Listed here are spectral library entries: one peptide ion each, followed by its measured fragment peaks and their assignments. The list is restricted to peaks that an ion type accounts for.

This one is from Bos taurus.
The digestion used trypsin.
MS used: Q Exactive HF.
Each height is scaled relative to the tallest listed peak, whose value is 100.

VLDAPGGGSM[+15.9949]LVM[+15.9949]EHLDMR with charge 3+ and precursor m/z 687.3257
175.119 17 y1
185.165 78 a2
213.159 51 b2
229.118 17 LD internal
306.160 100 y2
328.187 91 b3
534.271 10 y4
671.328 25 y5
782.847 21 y14^2+
783.338 13 y6-NH3
799.379 66 y15-CH4SO^2+
831.378 50 y15^2+
883.403 26 b10-H2O
947.411 24 y7
1046.475 11 y8
Confidence in the match: 99%

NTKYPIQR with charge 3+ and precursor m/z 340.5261
74.060 12 immonium T
84.045 19 immonium Q-NH3
84.081 47 immonium K-NH3
86.097 100 immonium L/I
87.056 33 a1
112.087 7 immonium R-NH3
136.076 54 immonium Y
175.119 32 y1
257.160 12 y4^2+
286.151 17 y2-NH3
303.177 98 y2
327.166 18 b3-NH3
416.264 22 y3
490.230 8 b4-NH3
507.255 12 b4
513.314 35 y4
676.376 19 y5
Confidence in the match: 99%

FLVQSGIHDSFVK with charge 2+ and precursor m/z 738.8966
120.081 47 immonium F
129.102 14 y1-H2O
130.086 15 y1-NH3
147.112 20 y1
228.135 14 VQ internal
233.164 75 a2
246.181 8 y2
261.159 100 b2
360.226 9 b3
480.281 11 y4
550.279 11 y10-H2O^2+
550.773 20 y10-NH3^2+
559.287 6 y10^2+
595.304 10 y5
599.815 8 y11-H2O^2+
608.814 22 y11^2+
665.370 6 y12^2+
732.369 24 y6
845.441 6 y7
902.468 19 y8
989.502 51 y9
1099.551 6 y10-H2O
1100.533 21 y10-NH3
1117.566 18 y10
1216.632 26 y11
Confidence in the match: 99%